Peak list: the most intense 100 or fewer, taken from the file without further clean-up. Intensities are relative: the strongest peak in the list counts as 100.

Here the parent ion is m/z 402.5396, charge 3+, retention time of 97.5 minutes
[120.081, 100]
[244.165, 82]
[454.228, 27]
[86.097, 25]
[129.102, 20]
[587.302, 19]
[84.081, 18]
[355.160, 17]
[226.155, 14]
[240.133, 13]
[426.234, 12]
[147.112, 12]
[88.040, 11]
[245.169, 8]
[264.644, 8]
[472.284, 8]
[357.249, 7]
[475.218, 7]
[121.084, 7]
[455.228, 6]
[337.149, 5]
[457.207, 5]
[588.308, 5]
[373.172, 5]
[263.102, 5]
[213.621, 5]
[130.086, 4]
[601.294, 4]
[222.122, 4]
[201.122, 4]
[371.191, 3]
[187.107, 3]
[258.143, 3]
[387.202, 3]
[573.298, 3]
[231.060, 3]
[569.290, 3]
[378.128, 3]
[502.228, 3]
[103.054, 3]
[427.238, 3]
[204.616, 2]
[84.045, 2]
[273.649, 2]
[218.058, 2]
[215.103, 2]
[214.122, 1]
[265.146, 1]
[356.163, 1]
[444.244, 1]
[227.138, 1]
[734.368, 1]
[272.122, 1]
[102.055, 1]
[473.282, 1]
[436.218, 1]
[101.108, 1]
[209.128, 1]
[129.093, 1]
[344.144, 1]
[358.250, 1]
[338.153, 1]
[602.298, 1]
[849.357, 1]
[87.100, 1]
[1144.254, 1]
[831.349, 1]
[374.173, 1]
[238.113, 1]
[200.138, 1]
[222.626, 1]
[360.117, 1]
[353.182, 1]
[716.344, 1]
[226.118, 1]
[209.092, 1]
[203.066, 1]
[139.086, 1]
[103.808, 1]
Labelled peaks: 84.045: immonium E-H2O | 84.081: immonium K-NH3 | 86.097: immonium L/I | 87.100: immonium L/I isotope | 88.040: immonium D | 101.108: immonium K | 102.055: a(1) | 120.081: immonium F | 121.084: immonium F isotope | 129.102: y(1)-H2O | 130.086: y(1)-NH3 | 147.112: y(1) | 187.107: internal DV-CO | 203.066: internal DD-CO | 215.103: internal DV | 226.155: y(2)-H2O | 227.138: y(2)-NH3 | 231.060: internal DD | 240.133: b(2)-H2O | 244.165: y(2) | 245.169: y(2) isotope | 258.143: b(2) | 263.102: internal FD | 344.144: internal DDI | 355.160: b(3)-H2O | 356.163: b(3)-H2O isotope | 357.249: y(3) | 358.250: y(3) isotope | 373.172: b(3) | 374.173: b(3) isotope | 378.128: internal FDD | 454.228: b(4)-H2O | 455.228: b(4)-H2O isotope | 569.290: y(5)-H2O | 587.302: y(5) | 588.308: y(5) isotope | 601.294: b(5)-H2O | 602.298: b(5)-H2O isotope | 734.368: y(6) | 831.349: b(7)-H2O | 849.357: b(7)
Best match: EKDVFDDIPK (0.99)
Modifications: none
Elemental formula: C54H84N12O19
Calculated mass: 1204.5976 Da
Precursor error: -0.5 ppm
Intensity explained: 82%
Cleavages seen: 7 of 9
Neutral mass: 1204.597 Da
Residues the ladder does not order: E1-K2

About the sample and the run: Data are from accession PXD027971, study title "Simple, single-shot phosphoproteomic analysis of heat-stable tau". Species in the dataset: Macaca mulatta and Rattus norvegicus. Recorded for this sample: material: dorsolateral prefrontal cortex; time: 19.5 years of age; age group: aged, low tau phosphorylation; extract: heat-stable fraction, total lysate (unenriched). Enzyme: trypsin. Run on Q Exactive.